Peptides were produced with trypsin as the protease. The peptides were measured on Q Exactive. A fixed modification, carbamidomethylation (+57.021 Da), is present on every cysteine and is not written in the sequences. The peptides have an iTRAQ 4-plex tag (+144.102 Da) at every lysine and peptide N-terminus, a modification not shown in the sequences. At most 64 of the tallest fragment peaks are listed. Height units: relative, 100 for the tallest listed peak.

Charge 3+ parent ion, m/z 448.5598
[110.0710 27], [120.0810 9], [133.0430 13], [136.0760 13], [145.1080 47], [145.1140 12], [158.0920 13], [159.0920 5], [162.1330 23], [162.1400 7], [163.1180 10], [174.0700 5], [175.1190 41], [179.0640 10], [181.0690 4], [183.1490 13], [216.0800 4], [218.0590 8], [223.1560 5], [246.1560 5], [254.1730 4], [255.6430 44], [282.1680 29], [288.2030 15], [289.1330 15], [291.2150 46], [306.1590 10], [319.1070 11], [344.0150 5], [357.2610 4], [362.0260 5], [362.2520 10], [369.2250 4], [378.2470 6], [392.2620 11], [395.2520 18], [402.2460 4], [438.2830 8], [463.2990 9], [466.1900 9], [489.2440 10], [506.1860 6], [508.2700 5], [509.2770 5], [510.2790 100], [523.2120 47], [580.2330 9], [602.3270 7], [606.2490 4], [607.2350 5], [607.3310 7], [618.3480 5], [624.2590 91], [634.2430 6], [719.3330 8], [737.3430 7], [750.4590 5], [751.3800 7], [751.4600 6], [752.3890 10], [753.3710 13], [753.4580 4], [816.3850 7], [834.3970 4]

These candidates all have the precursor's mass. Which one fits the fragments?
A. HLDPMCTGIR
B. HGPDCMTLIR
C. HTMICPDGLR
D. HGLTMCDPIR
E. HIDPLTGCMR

The answer is E. b and y ions with a match: 9 for A, 3 for B, 3 for C, 3 for D and 12 for E.

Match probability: 99%
Assignments: 110.0710 is imm(H) | 133.0430 is imm(C(cam)) | 145.1080 is cleaved tag | 158.0920 is y1-NH3 | 175.1190 is y1 | 218.0590 is int GC | 254.1730 is a1 | 255.6430 is b3++ | 282.1680 is b1 | 289.1330 is y2-NH3 | 306.1590 is y2 | 319.1070 is int TGC | 395.2520 is b2 | 466.1900 is y3 | 506.1860 is y4-NH3 | 510.2790 is b3 | 523.2120 is y4 | 606.2490 is y5-H2O | 607.2350 is y5-NH3 | 607.3310 is b4 | 624.2590 is y5 | 719.3330 is y6-H2O | 737.3430 is y6 | 816.3850 is y7-H2O | 834.3970 is y7